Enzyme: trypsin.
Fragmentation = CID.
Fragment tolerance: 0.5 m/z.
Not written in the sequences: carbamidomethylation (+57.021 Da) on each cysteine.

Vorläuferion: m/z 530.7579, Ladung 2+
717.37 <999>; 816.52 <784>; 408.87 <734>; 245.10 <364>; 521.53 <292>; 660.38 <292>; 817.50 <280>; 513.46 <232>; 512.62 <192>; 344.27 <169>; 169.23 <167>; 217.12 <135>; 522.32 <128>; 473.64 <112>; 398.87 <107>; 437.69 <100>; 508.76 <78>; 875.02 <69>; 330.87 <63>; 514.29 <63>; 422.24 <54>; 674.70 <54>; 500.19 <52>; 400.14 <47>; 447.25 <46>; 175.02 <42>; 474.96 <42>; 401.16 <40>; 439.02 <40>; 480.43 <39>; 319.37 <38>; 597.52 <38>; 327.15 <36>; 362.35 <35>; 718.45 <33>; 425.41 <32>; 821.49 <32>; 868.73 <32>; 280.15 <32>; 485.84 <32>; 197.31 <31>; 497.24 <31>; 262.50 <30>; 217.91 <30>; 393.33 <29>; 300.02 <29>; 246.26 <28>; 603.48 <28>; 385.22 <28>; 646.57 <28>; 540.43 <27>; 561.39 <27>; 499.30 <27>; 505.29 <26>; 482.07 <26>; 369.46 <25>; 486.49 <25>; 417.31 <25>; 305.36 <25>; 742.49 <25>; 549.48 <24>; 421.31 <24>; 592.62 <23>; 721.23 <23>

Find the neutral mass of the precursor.
Neutral mass = 2 × (m/z − 1.00728) = 1059.501 Da.

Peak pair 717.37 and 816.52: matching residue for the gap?
The gap amounts to 99.15; the matching residue is valine (V) at residue mass 99.07.

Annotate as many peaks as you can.
717.37 y7
816.52 y8
408.87 y8^2+
245.10 b2
660.38 y6
817.50 y8 isotope
344.27 b3
217.12 a2
319.37 y3
718.45 y7 isotope
417.31 y4-NH3
742.49 b7

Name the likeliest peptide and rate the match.
1. IMVGPEDSGR, probability 95%